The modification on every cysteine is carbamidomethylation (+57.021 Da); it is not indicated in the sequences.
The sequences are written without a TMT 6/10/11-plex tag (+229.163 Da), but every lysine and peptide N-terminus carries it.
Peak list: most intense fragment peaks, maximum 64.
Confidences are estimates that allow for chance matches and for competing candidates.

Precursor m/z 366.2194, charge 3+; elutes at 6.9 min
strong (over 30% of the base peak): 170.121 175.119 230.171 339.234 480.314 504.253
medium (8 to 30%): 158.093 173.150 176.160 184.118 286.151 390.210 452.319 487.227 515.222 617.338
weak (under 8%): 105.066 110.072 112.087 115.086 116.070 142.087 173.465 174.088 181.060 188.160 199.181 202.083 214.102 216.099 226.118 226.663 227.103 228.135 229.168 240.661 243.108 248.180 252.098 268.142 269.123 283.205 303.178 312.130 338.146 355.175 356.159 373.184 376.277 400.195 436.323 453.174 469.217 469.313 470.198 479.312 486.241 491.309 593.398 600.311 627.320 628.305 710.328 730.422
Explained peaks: 175.12 [y1+ +R]; 303.18 [y2+ +Q]; 390.21 [y3+ +S]; 504.25 [y4+ +N]; 617.34 [y5+ +I]; 730.42 [y6+ +L]; 184.12 [b1++ +H]; 480.31 [b2+ +L]; 240.66 [b2++]; 593.40 [b3+ +I]; 158.09 [y1-NH3+]; 286.15 [y2-NH3+]; 373.18 [y3-NH3+]; 486.24 [y4-H2O+]; 487.23 [y4-NH3+]; 600.31 [y5-NH3+]; 339.23 [a1+]; 452.32 [a2+]; 174.09 [internal-NS-CO]; 202.08 [internal-NS]; 216.10 [internal-SQ]; 228.14 [internal-IN]; 110.07 [imm H]; 112.09 [imm R-NH3]; 230.17 [intact tag]
Putative peptide: HLINSQR, 0.99
Modified residues: only the fixed ones; Molecular formula: C44[13C]4H82N15[15N]O13; Theoretical neutral mass: 1095.6352 Da; Mass error: +1.1 ppm; Explained intensity: 74%; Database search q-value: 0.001; Measured neutral mass: 1095.636 Da; Order not shown by the fragments: none

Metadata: The sample was taken from Chlamydomonas reinhardtii. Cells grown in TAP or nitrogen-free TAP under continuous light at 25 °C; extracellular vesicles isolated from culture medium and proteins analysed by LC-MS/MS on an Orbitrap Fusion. Sample conditions: material: extracellular vesicles from culture medium. Proteins were subjected to digestion with trypsin. Mass spectrometer Orbitrap Fusion, fragmentation HCD.